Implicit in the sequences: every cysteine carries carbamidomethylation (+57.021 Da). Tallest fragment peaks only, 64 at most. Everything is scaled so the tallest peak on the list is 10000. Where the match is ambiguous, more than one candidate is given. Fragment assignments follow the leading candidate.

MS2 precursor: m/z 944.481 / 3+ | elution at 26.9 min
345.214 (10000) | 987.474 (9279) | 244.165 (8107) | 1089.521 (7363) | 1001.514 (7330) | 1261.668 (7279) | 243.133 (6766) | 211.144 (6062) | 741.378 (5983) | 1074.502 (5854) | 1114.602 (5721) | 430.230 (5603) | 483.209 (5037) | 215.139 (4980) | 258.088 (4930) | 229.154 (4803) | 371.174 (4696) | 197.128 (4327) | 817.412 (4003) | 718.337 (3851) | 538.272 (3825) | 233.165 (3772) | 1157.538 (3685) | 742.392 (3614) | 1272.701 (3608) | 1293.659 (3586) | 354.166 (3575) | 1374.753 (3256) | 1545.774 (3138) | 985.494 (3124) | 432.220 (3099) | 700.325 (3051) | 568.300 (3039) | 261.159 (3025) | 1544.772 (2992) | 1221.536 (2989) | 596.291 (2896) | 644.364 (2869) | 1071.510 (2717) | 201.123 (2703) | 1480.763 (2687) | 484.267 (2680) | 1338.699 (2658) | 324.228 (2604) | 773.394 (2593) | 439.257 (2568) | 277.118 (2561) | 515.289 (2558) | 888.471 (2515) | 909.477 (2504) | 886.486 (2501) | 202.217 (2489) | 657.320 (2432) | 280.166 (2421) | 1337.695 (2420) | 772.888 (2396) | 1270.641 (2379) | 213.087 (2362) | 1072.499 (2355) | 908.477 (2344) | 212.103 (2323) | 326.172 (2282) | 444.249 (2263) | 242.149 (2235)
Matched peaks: 432.220 y3+, 987.474 y8+, 1074.502 y9+, 1221.536 y10+, 1544.772 y13+, 772.888 y13++, 277.118 b2+, 1157.538 y10-CH4SO+, 1270.641 b12-NH3+, 1480.763 b14-NH3+, 773.394 y13++ isotope, 1545.774 y13+ isotope
Potential peptides:
1. EFGAGPLFNQILPLLM(+15.99)SPTLEDQER (strong, 90%)
Matched intensity: 18% | Backbone bonds with an ion: 6 of 24 | Source protein: Splicing factor 3B subunit 1 (SF3B1, O75533) | Location: 525-549 | Measured neutral mass: 2830.421 Da | Order not fixed by the main ion series: E1-F2, G3-L12, P13-L15, P18-D22, Q23-R25

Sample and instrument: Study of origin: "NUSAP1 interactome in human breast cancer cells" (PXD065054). The specimen is from Homo sapiens. The sample: strain: MDA-MB-231; material: cell lysate; genotype: stable Flag-NUSAP1 expression; health: triple-negative breast cancer; treatment: MG132; dose: 10 µM; time: 6 h; extract: anti-Flag immunoprecipitation. The proteins were cleaved with trypsin. Mass spectrometer Q Exactive HF, fragmentation HCD.